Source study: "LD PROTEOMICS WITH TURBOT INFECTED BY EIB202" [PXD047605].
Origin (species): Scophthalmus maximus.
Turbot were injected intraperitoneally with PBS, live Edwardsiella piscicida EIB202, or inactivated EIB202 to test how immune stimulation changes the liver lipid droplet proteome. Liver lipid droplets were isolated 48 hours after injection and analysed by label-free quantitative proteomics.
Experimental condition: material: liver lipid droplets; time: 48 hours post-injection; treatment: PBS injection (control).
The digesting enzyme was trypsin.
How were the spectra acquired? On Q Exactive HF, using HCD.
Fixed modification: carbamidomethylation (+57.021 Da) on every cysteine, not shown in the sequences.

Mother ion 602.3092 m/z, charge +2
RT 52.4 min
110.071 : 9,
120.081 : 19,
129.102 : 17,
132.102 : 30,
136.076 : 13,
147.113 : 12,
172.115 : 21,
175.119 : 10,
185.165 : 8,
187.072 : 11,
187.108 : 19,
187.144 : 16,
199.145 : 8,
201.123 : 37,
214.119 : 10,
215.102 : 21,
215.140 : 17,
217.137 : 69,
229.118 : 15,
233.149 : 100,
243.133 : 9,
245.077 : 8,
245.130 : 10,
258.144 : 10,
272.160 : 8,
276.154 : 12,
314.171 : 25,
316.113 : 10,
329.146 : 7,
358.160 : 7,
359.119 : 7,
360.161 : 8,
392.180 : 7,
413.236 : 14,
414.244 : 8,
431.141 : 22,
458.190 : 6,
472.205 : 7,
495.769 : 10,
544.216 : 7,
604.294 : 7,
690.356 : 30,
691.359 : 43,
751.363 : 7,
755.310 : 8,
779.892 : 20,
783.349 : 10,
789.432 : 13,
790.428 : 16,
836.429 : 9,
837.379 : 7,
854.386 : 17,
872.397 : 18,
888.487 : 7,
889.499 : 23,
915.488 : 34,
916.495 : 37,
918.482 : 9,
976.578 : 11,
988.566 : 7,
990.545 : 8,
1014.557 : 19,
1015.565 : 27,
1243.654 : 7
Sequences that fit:
  VNDELETAVTL, very high
Modifications: none
Chemical formula: C51H86N12O21
Calculated monoisotopic mass: 1202.6030 Da
Precursor mass error: +0.7 ppm
Explained intensity: 23%
Bonds covered: 6 of 10
Observed mass: 1202.604 Da
Cleavage: one end was not made by the enzyme
Residues whose order the peaks leave open: V1-N2, L5-A8
Labelled peaks:
132.102: y1 +L
233.149: y2 +T
214.119: b2 +VN
329.146: b3 +D
458.190: b4 +E
872.397: b8
215.140: y2-18
783.349: b7-18
854.386: b8-18
272.160: TAV internal
358.160: DEL internal
359.119: NDE internal
472.205: NDEL internal